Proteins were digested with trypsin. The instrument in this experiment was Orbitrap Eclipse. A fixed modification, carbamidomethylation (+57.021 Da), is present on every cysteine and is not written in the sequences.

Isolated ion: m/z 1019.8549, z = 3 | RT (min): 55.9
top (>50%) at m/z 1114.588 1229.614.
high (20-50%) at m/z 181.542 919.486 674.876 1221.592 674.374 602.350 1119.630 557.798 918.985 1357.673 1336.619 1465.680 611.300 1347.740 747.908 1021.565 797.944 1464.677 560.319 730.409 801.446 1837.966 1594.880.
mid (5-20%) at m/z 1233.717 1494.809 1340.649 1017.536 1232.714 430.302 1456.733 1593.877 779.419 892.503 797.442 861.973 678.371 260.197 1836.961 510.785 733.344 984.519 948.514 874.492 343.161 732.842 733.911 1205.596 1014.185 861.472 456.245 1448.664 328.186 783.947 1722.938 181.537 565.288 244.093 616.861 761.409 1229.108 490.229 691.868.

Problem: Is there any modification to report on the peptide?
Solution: Yes, it carries oxidation on P16.

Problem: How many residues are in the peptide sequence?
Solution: 26 amino acid residues.

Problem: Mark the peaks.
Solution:
260.197: y2+
430.302: y4+
602.350: y6+
730.409: y7+
801.446: y8+
948.514: y9+
1221.592: y11+
611.300: y11++
1336.619: y12+
1464.677: y13+
732.842: y13++
565.288: b4+
678.371: b5+
779.419: b6+
892.503: b7+
510.785: b8++
1119.630: b9+
560.319: b9++
1232.714: b10+
616.861: b10++
1347.740: b11+
674.374: b11++
1494.809: b12+
747.908: b12++
1593.877: b13+
797.442: b13++
861.472: b14++
1836.961: b15+
918.985: b15++
761.409: b6-H2O+
874.492: b7-H2O+
1014.185: precursor-NH3+++
244.093: int QD
328.186: int VLD
343.161: int VQD
456.245: int QVLD
490.229: int DFVQ
674.876: b11++ 13C
733.344: y13++ 13C
797.944: b13++ 13C
861.973: b14++ 13C
919.486: b15++ 13C
1233.717: b10+ 13C
1465.680: y13+ 13C
1594.880: b13+ 13C
1837.966: b15+ 13C

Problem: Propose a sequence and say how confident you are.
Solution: LWHQLTLQVLDFVQDP[+15.9949]CFAQGDGLIK (prob. 0.90)

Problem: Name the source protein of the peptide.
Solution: 26S proteasome non-ATPase regulatory subunit 13 (PSMD13, Q9UNM6), residues 33 to 58.